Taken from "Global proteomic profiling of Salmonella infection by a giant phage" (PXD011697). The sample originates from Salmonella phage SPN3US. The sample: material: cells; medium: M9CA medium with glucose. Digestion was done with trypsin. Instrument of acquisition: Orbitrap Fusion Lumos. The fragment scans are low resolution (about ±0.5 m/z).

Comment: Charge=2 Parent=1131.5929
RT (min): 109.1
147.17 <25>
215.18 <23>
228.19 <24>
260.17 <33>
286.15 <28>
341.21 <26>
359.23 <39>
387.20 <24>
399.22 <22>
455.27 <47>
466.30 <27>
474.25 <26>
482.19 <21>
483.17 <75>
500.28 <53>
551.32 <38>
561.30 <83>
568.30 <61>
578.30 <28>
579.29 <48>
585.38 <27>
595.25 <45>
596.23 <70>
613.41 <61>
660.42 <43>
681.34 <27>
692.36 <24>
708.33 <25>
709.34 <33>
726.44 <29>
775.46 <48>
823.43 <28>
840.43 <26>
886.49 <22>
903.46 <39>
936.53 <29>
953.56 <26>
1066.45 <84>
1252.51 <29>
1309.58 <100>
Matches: {"LTGNNLLNLGWYQDVSDVLK": "secure, 99%"}
Intensity explained: 75%
Cleavages seen: 16 of 19
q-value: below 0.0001
Assignments: 1309.58 (y11+); 1066.45 (y9+); 561.30 (y5+); 483.17 (b5-NH3+); 596.23 (b6-NH3+); 613.41 (b6+); 500.28 (b5+); 775.46 (y7+); 595.25 (b6-H2O+); 660.42 (y6+); 359.23 (y3+); 903.46 (y8+); 260.17 (y2+); 709.34 (b7-NH3+); 1252.51 (y10+); 936.53 (b9-NH3+); 726.44 (b7+); 823.43 (b8-NH3+); 585.38 (a6+); 474.25 (y4+); 840.43 (b8+); 341.21 (y3-H2O+); 953.56 (b9+); 147.17 (y1+); 708.33 (b7-H2O+); 215.18 (b2+); 886.49 (y8-NH3+); 482.19 (b5-H2O+)